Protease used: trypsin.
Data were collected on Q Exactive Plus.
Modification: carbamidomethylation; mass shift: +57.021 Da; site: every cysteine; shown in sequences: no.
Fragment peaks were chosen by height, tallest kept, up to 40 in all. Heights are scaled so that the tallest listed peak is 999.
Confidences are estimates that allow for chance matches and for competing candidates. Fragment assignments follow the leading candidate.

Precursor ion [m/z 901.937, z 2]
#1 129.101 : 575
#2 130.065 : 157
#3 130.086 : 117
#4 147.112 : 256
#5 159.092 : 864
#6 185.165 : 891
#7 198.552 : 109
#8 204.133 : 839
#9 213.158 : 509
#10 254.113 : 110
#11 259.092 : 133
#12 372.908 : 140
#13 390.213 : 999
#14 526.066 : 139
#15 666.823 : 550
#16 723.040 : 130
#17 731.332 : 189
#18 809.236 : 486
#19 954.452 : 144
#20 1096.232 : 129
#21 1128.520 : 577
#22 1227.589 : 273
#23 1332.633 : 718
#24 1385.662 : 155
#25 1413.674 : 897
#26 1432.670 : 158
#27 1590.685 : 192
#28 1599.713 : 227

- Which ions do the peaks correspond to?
  129.101 y1-18; 130.086 y1-17; 147.112 y1; 159.092 immonium W; 185.165 a2; 204.133 y2; 213.158 b2; 259.092 int EE; 390.213 y3; 666.823 y11^2+; 731.332 y12^2+; 1128.520 b10; 1227.589 b11; 1332.633 y11; 1385.662 a12; 1413.674 b12; 1599.713 b13

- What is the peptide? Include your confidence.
  IVEEPSSRDDVWWGK
Certainty: 99%

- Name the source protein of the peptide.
  phosphoenolpyruvate carboxykinase (ATP) (TGGT1_289650, A0A125YIU7), residues 209 to 223.